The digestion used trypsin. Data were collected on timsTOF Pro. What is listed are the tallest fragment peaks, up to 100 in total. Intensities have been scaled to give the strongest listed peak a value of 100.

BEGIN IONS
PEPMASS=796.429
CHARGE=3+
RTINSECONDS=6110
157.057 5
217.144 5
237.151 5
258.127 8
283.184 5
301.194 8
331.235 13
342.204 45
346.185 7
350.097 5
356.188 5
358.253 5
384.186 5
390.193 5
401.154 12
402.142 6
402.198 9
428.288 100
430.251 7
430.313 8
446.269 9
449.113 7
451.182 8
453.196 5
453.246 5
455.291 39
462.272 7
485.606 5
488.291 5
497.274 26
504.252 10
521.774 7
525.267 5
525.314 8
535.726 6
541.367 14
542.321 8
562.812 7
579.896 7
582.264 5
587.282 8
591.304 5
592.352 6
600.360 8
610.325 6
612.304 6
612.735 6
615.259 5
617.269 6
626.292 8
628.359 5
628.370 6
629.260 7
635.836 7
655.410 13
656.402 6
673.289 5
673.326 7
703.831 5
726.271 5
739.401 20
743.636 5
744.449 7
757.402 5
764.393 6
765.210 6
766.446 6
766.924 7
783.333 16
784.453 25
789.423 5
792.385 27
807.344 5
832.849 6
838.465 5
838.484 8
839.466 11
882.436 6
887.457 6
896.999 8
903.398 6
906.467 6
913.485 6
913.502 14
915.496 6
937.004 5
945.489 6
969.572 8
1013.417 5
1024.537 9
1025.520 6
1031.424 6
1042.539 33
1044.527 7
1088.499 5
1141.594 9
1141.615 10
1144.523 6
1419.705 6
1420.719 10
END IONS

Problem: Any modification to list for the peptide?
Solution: Yep: acetylation on the N-terminus.

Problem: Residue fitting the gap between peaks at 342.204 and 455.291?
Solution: Gap 113.087: leucine or isoleucine (L/I), residue mass 113.084.

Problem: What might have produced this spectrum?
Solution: (+42.01)-SVLISQSVINYVEEENIPALK (confidence 99%)

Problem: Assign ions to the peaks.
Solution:
| m/z | ion |
|---|---|
| 331.235 | y3+ |
| 342.204 | b3+ |
| 402.198 | int. SQSV |
| 428.288 | y4+ |
| 455.291 | b4+ |
| 521.774 | y9++ |
| 541.367 | y5+ |
| 542.321 | b5+ |
| 655.410 | y6+ |
| 739.401 | b7-H2O+ |
| 757.402 | b7+ |
| 766.446 | y7-H2O+ |
| 784.453 | y7+ |
| 838.465 | b8-H2O+ |
| 839.466 | b8-NH3+ |
| 913.502 | y8+ |
| 969.572 | b9+ |
| 1024.537 | y9-H2O+ |
| 1025.520 | y9-NH3+ |
| 1042.539 | y9+ |
| 1141.615 | y10+ |

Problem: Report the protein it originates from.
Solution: Kinase D-interacting substrate of 220 kDa (KIDINS220, Q9ULH0), residues 2 to 22.